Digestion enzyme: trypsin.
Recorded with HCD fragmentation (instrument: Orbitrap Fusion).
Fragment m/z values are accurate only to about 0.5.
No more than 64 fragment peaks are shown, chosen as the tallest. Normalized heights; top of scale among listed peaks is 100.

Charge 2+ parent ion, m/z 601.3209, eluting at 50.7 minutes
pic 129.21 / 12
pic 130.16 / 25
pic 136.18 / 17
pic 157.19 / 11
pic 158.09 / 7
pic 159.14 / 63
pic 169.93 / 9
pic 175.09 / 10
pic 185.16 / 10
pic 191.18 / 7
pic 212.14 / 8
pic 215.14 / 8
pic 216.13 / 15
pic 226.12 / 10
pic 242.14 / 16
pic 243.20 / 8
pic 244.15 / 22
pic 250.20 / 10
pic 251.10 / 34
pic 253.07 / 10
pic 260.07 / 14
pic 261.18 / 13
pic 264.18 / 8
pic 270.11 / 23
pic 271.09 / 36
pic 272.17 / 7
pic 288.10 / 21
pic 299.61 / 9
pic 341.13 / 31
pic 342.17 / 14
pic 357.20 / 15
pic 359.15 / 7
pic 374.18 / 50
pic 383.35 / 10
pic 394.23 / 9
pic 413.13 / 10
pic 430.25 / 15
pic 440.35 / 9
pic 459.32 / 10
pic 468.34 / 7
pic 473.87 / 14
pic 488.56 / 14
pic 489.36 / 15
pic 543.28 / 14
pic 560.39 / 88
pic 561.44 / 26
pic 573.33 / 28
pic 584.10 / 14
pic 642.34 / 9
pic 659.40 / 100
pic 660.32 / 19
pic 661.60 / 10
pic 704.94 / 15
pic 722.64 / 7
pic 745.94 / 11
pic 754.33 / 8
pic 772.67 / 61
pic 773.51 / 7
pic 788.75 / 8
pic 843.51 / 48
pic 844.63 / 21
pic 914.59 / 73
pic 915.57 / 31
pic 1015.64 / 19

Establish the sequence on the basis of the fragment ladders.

Precursor record: m/z 601.3209 | charge 2+ | neutral mass 1200.627 Da.

The y ions, taken from the C-terminus, build up from water plus a proton (19.018):
y1 175.09: +156.07 = R
y3 374.18: +199.09 = a mass that would fit A + K/Q
y4 489.36: +115.18 = D
y5 560.39: +71.03 = A
y6 659.40: +99.01 = V
y7 772.67: +113.27 = L/I
y8 843.51: +70.84 = A
y9 914.59: +71.08 = A
y10 1015.64: +101.05 = T
Remainder from the last y ion to MH+: 185.99 = W

b ladder as read from the N-terminus, with a proton (1.007) as the base:
b2 288.10: +287.09 = a mass that would fit M + R, or T + W
b3 359.15: +71.05 = A
b4 430.25: +71.10 = A
b6 642.34: +212.09 = a mass that would fit D + P, or L/I + V

Result: WTAALVAD[199.09 Da]R, incomplete where a mass is shown. L stands for leucine or isoleucine, which have the same mass.

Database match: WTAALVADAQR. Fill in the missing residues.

199.09 = AQ (calculated 199.096)
Peptide mass: 1200.625 Da (calculated).

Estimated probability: 0.99
Marked peaks: y1-H2O 157.19, y1 175.09, b2-H2O 270.11, b2 288.10, b3 359.15, y3 374.18, b4 430.25, y4 489.36, b5 or y5-NH3 543.28, y5 560.39, y5 isotope 561.44, b6 642.34, y6 659.40, y6 isotope 660.32, y7 772.67, y7 isotope 773.51, y8 843.51, y8 isotope 844.63, y9 914.59, y9 isotope 915.57, y10 1015.64